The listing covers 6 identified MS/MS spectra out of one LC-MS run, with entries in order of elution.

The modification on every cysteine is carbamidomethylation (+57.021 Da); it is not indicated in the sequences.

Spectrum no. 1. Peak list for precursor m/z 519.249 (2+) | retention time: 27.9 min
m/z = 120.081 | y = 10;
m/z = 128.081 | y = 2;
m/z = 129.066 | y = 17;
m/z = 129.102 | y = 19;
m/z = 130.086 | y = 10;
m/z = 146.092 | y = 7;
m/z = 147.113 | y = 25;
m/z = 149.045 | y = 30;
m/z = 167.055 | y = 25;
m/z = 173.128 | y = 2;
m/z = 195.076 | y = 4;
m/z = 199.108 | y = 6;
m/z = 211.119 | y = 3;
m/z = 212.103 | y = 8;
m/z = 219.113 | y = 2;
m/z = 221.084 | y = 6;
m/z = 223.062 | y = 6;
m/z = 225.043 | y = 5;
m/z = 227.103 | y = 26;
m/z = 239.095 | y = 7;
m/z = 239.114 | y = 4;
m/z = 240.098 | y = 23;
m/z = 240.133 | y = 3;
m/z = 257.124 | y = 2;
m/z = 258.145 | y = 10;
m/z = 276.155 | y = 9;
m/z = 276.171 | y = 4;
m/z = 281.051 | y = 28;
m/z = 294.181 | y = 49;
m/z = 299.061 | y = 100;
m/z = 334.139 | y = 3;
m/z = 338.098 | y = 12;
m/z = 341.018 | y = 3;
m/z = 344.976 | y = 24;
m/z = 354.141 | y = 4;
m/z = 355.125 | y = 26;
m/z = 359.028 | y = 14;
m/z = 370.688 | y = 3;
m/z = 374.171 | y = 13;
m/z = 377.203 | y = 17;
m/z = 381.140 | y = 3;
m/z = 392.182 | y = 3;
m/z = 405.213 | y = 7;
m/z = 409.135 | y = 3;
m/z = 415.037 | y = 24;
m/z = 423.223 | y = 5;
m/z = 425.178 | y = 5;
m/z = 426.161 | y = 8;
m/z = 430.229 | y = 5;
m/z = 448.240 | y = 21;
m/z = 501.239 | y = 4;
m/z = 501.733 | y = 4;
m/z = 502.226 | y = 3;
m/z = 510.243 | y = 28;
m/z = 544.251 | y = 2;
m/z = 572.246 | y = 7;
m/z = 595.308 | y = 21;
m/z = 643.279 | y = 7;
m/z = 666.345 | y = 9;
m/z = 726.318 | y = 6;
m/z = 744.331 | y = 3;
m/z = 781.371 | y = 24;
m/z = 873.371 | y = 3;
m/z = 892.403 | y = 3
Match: QQDAFATEK
Confidence: 99%
Share of listed intensity explained: 39% | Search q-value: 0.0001
Peak assignments: {"120.081": "immonium F", "129.102": "y1-H2O+", "130.086": "y1-NH3+", "147.113": "y1+", "239.114": "b2-H2O+", "240.098": "b2-NH3+", "257.124": "b2+", "258.145": "y2-H2O+", "276.155": "y2+", "334.139": "internal DAF", "354.141": "b3-H2O+", "355.125": "b3-NH3+", "377.203": "y3+", "425.178": "b4-H2O+", "426.161": "b4-NH3+", "430.229": "y4-H2O+", "448.240": "y4+", "510.243": "precursor-H2O++", "572.246": "b5-H2O+", "595.308": "y5+", "643.279": "b6-H2O+", "666.345": "y6+", "744.331": "b7-H2O+", "781.371": "y7+", "873.371": "b8-H2O+", "892.403": "y8-NH3+"}

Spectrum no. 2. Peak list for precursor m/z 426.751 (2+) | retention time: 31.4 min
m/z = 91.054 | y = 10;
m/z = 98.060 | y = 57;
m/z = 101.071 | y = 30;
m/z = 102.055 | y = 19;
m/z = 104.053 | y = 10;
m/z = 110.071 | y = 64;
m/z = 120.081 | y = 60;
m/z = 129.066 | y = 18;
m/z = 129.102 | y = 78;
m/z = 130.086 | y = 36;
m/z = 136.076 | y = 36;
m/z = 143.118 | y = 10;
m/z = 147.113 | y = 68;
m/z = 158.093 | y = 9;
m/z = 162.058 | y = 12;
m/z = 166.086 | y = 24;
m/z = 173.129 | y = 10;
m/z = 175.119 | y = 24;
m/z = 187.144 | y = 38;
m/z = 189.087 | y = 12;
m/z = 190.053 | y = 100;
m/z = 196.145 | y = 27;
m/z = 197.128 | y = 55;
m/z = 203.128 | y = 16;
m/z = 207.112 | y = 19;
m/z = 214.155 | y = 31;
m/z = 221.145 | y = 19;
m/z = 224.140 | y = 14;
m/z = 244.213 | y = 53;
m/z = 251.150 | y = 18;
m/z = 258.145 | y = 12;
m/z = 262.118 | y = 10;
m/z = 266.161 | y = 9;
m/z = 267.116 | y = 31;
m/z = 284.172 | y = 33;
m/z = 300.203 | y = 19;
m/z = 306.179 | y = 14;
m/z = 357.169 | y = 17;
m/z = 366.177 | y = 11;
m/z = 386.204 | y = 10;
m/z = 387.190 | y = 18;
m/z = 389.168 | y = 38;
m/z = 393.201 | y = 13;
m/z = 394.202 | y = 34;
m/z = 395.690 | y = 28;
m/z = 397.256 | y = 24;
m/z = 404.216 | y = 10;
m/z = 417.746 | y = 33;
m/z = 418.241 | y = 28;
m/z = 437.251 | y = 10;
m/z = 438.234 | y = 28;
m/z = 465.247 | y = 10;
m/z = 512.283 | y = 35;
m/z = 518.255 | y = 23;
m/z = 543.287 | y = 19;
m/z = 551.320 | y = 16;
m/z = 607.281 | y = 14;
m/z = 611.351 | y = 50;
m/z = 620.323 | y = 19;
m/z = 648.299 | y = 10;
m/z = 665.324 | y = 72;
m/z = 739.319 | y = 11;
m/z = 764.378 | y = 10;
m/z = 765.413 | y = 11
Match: QIVDLHK
Confidence: 99%
Share of listed intensity explained: 36% | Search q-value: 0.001
Peak assignments: {"101.071": "a1+", "110.071": "immonium H", "129.102": "y1-H2O+", "130.086": "y1-NH3+", "147.113": "y1+", "214.155": "a2+", "224.140": "b2-H2O+", "266.161": "y2-H2O+", "284.172": "y2+", "306.179": "y5++", "366.177": "internal DLH", "397.256": "y3+", "417.746": "precursor-H2O++", "418.241": "precursor-NH3++", "438.234": "b4-H2O+", "465.247": "internal VDLH", "512.283": "y4+", "551.320": "b5-H2O+", "611.351": "y5+"}

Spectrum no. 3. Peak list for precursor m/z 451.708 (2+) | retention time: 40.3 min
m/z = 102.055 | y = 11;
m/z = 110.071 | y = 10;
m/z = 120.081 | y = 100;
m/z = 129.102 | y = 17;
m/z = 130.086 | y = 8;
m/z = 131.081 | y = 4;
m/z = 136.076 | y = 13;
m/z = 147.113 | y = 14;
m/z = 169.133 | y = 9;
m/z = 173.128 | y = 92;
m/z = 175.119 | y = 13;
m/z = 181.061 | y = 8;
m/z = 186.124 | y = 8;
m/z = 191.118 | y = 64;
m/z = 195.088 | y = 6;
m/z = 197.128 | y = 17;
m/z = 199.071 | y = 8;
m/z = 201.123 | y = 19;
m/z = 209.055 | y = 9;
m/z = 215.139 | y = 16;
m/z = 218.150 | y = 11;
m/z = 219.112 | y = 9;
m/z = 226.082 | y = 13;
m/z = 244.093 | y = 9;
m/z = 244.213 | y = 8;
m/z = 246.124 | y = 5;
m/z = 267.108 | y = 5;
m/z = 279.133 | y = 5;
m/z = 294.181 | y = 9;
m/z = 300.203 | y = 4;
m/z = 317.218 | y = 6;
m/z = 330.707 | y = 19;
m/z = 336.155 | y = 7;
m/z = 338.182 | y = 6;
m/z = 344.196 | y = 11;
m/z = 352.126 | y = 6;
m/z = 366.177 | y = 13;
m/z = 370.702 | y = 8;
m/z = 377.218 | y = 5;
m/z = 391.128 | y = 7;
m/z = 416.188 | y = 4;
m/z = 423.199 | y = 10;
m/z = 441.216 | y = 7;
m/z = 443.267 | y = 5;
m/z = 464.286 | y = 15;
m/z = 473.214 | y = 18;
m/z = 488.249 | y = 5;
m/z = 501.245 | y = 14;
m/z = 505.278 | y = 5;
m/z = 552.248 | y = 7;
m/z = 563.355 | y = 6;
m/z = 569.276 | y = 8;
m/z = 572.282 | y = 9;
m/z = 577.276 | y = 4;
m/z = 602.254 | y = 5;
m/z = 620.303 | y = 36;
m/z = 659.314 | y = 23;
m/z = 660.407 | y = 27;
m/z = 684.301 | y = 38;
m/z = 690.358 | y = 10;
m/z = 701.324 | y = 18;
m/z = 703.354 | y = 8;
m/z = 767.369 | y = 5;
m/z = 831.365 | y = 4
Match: AFDQM[Oxidation]FK
Confidence: 99%
Share of listed intensity explained: 39% | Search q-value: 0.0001
Peak assignments: {"120.081": "immonium F", "129.102": "y1-H2O+", "130.086": "y1-NH3+", "147.113": "y1+", "191.118": "a2+", "219.112": "b2+", "294.181": "y2+", "377.218": "y3-CH4SO+", "391.128": "internal DQM[Oxidation]", "416.188": "y6++", "441.216": "y3+", "505.278": "y4-CH4SO+", "552.248": "y4-NH3+", "569.276": "y4+", "620.303": "y5-CH4SO+", "684.301": "y5+", "767.369": "y6-CH4SO+", "831.365": "y6+"}

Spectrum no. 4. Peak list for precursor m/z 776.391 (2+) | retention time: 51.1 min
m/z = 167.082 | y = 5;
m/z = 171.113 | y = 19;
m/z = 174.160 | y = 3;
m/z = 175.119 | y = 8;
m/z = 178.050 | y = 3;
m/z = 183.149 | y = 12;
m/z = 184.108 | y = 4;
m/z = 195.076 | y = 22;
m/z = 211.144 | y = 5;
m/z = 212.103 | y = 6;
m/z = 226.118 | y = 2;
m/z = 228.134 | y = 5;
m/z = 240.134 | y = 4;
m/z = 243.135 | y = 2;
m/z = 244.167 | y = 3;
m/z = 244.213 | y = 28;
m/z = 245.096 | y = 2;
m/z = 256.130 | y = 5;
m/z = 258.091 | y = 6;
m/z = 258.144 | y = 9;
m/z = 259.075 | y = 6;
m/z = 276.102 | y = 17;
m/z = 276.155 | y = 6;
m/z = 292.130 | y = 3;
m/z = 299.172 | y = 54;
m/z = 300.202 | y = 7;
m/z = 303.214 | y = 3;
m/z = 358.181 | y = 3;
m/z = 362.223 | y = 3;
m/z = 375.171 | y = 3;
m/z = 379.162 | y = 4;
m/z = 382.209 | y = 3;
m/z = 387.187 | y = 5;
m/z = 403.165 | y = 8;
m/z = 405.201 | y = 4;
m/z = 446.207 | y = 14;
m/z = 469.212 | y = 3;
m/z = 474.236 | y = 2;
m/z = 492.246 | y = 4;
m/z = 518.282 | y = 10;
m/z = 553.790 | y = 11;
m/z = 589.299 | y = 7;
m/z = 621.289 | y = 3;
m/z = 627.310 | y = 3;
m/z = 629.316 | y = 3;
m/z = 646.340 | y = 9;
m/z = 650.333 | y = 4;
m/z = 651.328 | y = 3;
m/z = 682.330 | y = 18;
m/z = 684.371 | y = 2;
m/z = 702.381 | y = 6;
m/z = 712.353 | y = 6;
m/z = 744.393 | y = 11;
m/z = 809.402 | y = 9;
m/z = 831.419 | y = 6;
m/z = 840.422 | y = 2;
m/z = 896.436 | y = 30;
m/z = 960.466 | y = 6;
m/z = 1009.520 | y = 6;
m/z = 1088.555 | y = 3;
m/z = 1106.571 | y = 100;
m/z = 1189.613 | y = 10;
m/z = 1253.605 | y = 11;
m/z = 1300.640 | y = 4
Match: AVQM[Oxidation]PISYQLEEK
Confidence: 99%
Share of listed intensity explained: 72% | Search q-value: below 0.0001
Peak assignments: {"171.113": "b2+", "183.149": "internal PI-CO", "211.144": "internal PI", "228.134": "internal VQ", "243.135": "internal LE", "245.096": "internal M[Oxidation]P", "258.144": "y2-H2O+", "276.102": "internal QM[Oxidation]", "276.155": "y2+", "292.130": "internal YQ", "299.172": "b3+", "358.181": "internal M[Oxidation]PI", "375.171": "internal VQM[Oxidation]", "379.162": "internal SYQ", "382.209": "b4-CH4SO+", "387.187": "y3-H2O+", "405.201": "y3+", "446.207": "b4+", "492.246": "internal ISYQ", "518.282": "y4+", "553.790": "y9++", "589.299": "internal PISYQ", "627.310": "y10++", "629.316": "y5-NH3+", "646.340": "y5+", "682.330": "y11-H2O++", "702.381": "internal PISYQL", "744.393": "precursor-CH4SO++", "809.402": "y6+", "896.436": "y7+", "1009.520": "y8+", "1088.555": "y9-H2O+", "1106.571": "y9+", "1189.613": "y10-CH4SO+", "1253.605": "y10+"}

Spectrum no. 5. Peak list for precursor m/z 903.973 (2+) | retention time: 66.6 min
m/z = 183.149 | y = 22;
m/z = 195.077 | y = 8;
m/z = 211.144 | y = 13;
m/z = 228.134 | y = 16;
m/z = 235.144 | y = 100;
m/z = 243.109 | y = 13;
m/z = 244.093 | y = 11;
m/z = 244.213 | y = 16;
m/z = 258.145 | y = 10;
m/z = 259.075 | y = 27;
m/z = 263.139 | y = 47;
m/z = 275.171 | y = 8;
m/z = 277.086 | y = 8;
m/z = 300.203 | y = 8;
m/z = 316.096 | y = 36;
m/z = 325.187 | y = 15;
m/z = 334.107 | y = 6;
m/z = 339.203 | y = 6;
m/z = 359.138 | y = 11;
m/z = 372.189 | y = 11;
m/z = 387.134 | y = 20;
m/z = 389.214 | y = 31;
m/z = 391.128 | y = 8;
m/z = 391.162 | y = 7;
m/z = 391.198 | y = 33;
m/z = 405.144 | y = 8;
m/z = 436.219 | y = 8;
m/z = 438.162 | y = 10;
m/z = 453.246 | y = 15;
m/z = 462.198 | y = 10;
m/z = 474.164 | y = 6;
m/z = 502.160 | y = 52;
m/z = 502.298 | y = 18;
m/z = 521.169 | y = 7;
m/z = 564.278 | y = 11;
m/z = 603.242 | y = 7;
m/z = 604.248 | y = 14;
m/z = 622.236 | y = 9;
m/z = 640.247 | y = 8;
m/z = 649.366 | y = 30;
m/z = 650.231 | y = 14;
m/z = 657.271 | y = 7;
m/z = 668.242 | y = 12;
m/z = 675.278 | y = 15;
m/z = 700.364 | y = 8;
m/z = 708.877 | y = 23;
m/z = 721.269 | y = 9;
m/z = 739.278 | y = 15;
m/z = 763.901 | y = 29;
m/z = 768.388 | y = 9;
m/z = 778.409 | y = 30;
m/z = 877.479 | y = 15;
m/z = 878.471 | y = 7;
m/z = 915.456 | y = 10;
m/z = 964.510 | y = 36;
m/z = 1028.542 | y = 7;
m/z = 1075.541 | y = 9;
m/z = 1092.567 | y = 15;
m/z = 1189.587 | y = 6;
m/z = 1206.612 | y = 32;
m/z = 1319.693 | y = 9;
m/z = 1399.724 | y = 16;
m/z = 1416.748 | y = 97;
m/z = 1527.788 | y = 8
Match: YVQPLNQSVEFLNQK
Confidence: 99%
Share of listed intensity explained: 63% | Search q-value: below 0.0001
Peak assignments: {"183.149": "internal PL-CO", "211.144": "internal PL", "228.134": "internal VQ", "235.144": "a2+", "243.109": "internal NQ", "258.145": "y2-NH3+", "263.139": "b2+", "275.171": "y2+", "325.187": "internal VQP", "339.203": "internal QPL", "372.189": "y3-NH3+", "389.214": "y3+", "391.198": "b3+", "453.246": "internal QPLN", "502.298": "y4+", "649.366": "y5+", "700.364": "y12-NH3++", "708.877": "y12++", "763.901": "y13-H2O++", "778.409": "y6+", "877.479": "y7+", "964.510": "y8+", "1075.541": "y9-NH3+", "1092.567": "y9+", "1189.587": "y10-NH3+", "1206.612": "y10+", "1319.693": "y11+", "1399.724": "y12-NH3+", "1416.748": "y12+", "1527.788": "y13-NH3+"}

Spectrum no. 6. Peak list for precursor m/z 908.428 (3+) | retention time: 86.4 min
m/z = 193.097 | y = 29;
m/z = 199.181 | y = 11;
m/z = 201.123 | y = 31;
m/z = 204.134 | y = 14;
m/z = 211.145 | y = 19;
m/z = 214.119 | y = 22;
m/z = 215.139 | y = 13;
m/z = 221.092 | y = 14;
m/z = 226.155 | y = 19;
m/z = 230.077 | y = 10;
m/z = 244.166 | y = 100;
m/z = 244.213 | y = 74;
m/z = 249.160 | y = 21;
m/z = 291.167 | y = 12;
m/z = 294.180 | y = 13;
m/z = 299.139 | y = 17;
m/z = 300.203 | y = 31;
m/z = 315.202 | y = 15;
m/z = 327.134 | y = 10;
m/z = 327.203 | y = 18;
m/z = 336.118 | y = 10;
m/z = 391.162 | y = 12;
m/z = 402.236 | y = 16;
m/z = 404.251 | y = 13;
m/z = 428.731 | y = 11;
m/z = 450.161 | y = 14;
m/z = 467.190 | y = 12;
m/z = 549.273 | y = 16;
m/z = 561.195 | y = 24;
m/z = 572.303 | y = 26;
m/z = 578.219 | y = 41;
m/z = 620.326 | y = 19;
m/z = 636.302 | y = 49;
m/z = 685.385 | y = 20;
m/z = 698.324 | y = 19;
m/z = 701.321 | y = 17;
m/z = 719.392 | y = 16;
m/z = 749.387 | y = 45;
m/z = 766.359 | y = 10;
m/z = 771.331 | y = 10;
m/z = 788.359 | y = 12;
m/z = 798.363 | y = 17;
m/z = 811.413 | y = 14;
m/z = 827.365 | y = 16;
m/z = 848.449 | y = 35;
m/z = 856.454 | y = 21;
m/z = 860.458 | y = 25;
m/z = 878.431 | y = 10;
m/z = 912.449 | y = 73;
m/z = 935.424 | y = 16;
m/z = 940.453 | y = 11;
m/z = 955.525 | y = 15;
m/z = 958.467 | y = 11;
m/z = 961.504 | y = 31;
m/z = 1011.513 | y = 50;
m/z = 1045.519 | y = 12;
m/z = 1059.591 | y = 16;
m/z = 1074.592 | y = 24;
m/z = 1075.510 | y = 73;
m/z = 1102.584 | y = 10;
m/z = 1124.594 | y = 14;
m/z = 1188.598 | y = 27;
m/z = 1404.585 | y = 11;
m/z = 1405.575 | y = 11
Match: GYDNQPLFNNDGSLLYYLSM[Oxidation]SAPK
Confidence: 99%
Share of listed intensity explained: 60% | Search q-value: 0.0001
Peak assignments: {"193.097": "a2+", "201.123": "internal SL", "211.145": "internal PL", "221.092": "b2+", "226.155": "y2-H2O+", "230.077": "internal DN", "244.166": "y2+", "299.139": "internal YY-CO", "315.202": "y3+", "327.134": "internal YY", "336.118": "b3+", "402.236": "y4+", "450.161": "b4+", "549.273": "y5+", "561.195": "b5-NH3+", "572.303": "y6-CH4SO+", "578.219": "b5+", "636.302": "y6+", "685.385": "y7-CH4SO+", "701.321": "internal PLFNND", "749.387": "y7+", "771.331": "b7-NH3+", "788.359": "b7+", "848.449": "y8-CH4SO+", "912.449": "y8+", "935.424": "b8+", "1011.513": "y9-CH4SO+", "1075.510": "y9+", "1124.594": "y10-CH4SO+", "1188.598": "y10+", "1404.585": "b13-H2O+", "1405.575": "b13-NH3+"}
Further peaks fit a co-eluting peptide: DAFGVAHIYATFNDTFVHVTDISGK [z=3] - y2+ 204.134, y3+ 291.167, b4+ 391.162, y4+ 404.251, y6+ 620.326, b7+ 698.324, y7+ 719.392, b8+ 811.413, y8+ 856.454, y9+ 955.525, y10+ 1102.584

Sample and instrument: Sample from Entamoeba histolytica HM-1:IMSS. Experimental condition: strain: HM-1:IMSS; material: trophozoites; genotype: empty vector (pEhEx-HA mock); treatment: DSP crosslinking; medium: BIS medium; extract: anti-HA co-immunoprecipitation eluate. Digestion enzyme: trypsin. Which instrument? Orbitrap Fusion Lumos.